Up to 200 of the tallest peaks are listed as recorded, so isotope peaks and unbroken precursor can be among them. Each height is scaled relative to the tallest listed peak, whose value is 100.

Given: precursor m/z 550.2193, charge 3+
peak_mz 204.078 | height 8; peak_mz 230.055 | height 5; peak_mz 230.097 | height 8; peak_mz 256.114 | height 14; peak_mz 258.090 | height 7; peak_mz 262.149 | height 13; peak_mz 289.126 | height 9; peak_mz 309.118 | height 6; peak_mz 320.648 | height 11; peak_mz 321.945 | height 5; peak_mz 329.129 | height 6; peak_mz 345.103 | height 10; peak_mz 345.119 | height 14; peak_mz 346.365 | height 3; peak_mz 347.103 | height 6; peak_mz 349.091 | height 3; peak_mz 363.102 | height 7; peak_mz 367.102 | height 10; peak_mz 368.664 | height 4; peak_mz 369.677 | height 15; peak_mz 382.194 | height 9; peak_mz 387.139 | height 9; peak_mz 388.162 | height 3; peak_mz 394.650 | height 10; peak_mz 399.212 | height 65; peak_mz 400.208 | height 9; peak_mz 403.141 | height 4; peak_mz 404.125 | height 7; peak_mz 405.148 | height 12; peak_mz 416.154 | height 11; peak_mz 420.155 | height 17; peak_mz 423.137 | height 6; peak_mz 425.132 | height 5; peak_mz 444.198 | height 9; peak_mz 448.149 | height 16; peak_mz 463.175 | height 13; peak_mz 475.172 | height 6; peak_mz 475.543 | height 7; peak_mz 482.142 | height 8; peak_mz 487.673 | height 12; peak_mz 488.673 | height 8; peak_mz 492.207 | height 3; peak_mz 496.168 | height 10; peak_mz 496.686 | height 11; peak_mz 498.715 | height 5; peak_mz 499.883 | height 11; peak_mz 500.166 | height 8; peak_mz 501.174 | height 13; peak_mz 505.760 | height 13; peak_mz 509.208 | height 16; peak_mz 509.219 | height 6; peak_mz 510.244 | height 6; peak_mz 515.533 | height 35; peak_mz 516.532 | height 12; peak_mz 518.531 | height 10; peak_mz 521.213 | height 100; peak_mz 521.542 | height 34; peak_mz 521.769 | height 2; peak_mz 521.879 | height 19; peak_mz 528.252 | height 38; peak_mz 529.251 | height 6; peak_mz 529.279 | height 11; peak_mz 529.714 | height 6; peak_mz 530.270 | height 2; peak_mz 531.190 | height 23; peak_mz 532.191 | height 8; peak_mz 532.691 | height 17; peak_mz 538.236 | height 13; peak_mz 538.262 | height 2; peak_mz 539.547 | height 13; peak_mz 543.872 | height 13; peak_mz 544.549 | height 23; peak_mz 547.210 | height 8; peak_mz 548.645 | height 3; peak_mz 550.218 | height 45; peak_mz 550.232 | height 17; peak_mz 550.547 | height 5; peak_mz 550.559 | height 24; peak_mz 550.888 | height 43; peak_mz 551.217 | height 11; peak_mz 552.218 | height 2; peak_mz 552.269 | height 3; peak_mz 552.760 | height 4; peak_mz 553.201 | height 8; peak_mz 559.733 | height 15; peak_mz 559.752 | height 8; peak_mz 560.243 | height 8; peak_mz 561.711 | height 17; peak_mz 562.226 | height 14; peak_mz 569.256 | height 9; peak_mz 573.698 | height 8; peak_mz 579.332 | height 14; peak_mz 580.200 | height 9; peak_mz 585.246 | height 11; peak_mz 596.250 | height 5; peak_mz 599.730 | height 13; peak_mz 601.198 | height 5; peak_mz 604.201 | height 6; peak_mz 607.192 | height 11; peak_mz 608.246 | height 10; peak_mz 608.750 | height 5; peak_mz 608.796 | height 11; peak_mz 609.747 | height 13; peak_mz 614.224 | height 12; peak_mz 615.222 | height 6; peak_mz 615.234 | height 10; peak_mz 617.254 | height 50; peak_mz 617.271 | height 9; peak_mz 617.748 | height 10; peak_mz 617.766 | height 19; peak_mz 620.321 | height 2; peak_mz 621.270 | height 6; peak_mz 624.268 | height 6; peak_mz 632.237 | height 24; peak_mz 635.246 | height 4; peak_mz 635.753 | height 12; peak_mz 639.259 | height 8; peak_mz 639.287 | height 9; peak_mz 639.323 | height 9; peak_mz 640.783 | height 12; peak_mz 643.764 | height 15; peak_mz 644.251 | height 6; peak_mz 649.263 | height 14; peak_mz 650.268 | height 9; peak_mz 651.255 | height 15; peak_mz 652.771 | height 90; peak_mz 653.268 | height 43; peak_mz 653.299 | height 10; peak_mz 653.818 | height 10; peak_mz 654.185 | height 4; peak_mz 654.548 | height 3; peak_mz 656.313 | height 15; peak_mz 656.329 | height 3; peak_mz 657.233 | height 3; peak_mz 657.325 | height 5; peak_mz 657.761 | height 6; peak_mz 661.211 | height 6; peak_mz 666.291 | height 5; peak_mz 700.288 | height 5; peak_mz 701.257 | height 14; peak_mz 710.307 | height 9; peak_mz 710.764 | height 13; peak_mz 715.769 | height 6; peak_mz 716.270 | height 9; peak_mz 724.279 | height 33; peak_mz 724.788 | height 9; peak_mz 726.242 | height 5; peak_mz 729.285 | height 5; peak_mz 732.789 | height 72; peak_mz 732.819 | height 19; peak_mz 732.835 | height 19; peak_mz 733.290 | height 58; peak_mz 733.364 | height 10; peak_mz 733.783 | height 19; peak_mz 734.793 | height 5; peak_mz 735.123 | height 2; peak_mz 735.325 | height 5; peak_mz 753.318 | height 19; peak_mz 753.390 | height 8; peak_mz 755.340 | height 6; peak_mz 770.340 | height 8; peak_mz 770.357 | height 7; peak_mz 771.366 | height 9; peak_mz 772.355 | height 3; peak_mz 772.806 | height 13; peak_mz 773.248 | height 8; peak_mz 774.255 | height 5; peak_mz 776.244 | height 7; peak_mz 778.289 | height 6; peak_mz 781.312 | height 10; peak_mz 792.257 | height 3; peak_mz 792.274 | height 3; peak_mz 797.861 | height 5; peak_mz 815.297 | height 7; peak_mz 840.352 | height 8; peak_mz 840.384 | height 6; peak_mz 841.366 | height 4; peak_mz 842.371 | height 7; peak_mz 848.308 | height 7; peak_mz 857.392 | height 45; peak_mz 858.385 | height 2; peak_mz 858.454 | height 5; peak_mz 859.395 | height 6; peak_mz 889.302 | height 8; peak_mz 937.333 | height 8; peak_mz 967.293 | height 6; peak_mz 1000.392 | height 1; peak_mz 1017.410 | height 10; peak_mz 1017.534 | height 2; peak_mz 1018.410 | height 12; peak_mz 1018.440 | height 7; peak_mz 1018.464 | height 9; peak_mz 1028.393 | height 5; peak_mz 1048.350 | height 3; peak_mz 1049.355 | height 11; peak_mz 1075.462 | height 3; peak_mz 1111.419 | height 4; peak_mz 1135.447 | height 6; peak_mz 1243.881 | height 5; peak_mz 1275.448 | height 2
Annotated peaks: 521.21 -> y13^3 | 652.77 -> y11^2 | 732.79 -> y12^2 | 399.21 -> y3 | 733.29 -> y12^2+i | 617.25 -> y10^2 | 550.22 -> prec^3 | 857.39 -> y7 | 653.27 -> y11^2+i | 528.25 -> y4 | 724.28 -> y12-NH3^2 | 632.24 -> b6 | 531.19 -> b5 | 544.55 -> prec-NH3^3 | 753.32 -> y6-NH3 | 509.21 -> y8^2 | 448.15 -> int(C(cam)ADT) | 656.31 -> y5 | 643.76 -> y11-H2O^2 | 559.73 -> y9^2 | 345.12 -> b3 | 256.11 -> y4-NH3^2 | 262.15 -> y2 | 772.81 -> y13-NH3^2 | 614.22 -> b6-H2O | 1018.41 -> y8+i | 416.15 -> b4 | 781.31 -> y13^2 | 1017.41 -> y8 | 608.25 -> y10-H2O^2 | 639.29 -> y5-NH3 | 770.34 -> y6 | 230.10 -> int(PC(cam)-CO) | 840.35 -> y7-NH3 | 532.19 -> b5+i | 258.09 -> int(PC(cam)) | 329.13 -> int(PC(cam)A) | 347.10 -> int(C(cam)AD) | 510.24 -> y4-H2O | 644.25 -> y11-NH3^2 | 529.25 -> y4+i | 615.22 -> b6-H2O+i | 608.75 -> y10-H2O^2+i | 792.27 -> b7 | 1000.39 -> y8-NH3
Leading candidate: SPC(cam)ADTC(cam)SNQEHSR (prob. 99%)
Modified residues: carbamidomethylation on C3 and carbamidomethylation on C7
Formula: C61H97N23O27S2
Theoretical neutral mass: 1647.6366 Da
Error: -0.3 ppm
Intensity explained: 43%
Bond coverage: 12 of 13
Source protein: Mucin-5AC (MUC5AC, P98088)
Observed mass: 1647.636 Da

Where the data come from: The study's record names Homo sapiens and Sus scrofa domesticus. enzyme=trypsin. Instrument: Bruker Daltonics timsTOF series.